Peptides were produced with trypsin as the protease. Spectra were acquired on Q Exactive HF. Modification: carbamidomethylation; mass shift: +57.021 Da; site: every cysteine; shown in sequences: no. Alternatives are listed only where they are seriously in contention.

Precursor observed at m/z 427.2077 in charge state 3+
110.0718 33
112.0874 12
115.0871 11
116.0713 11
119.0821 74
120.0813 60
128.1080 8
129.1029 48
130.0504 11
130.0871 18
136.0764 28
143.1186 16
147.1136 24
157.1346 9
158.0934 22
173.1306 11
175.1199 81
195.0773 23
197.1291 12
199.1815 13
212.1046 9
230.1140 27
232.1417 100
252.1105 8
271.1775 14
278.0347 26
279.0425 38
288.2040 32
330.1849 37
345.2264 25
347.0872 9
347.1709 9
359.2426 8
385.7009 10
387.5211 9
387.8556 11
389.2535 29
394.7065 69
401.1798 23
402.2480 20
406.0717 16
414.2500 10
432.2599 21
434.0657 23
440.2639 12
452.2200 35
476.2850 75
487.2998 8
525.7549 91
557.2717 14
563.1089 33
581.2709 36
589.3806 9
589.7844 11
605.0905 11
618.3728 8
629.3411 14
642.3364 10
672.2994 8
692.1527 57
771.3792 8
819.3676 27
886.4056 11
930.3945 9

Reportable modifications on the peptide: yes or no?
No modifications to list.

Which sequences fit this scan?
TQFDEGRVDGR (almost certain)

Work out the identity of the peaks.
{"y1": 175.1199, "y2": 232.1417, "y3": 347.1709, "y6^2+": 330.1849, "y7^2+": 394.7065, "y8^2+": 452.2200, "y9^2+": 525.7549, "y10^2+": 589.7844, "b2": 230.1140, "y1-NH3": 158.0934, "y6-NH3": 642.3364, "y7-NH3": 771.3792, "y7-H2O^2+": 385.7009, "y8-NH3": 886.4056, "y10-NH3^2+": 581.2709, "b2-H2O": 212.1046, "immonium R-NH3": 112.0874, "immonium F": 120.0813}